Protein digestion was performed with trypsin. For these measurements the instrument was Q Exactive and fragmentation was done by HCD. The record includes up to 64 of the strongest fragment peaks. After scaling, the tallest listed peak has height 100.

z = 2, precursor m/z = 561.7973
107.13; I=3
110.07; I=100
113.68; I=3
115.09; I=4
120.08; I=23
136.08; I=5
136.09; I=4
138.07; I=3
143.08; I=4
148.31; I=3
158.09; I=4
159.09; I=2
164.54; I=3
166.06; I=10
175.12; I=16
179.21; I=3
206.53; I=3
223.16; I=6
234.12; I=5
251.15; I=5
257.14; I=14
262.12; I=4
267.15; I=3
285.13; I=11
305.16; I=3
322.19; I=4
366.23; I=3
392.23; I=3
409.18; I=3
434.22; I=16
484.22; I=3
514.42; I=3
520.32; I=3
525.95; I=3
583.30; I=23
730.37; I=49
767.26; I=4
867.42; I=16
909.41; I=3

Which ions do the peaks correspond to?
- 110.07: H immonium
- 115.09: a2+
- 120.08: F immonium
- 143.08: b2+
- 158.09: y1-NH3+
- 175.12: y1+
- 223.16: internal-LH-CO
- 234.12: internal-FN-CO
- 251.15: internal-LH
- 257.14: internal-HF-CO
- 262.12: internal-FN
- 285.13: internal-HF
- 305.16: y2-NH3+
- 322.19: y2+
- 409.18: internal-FFN
- 434.22: y6++
- 583.30: y4+
- 730.37: y5+
- 867.42: y6+

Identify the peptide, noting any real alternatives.
AALHFFNFR
Certainty: 99%

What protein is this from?
Retinoic acid receptor responder protein 1 (RARRES1, P49788), residues 65 to 73.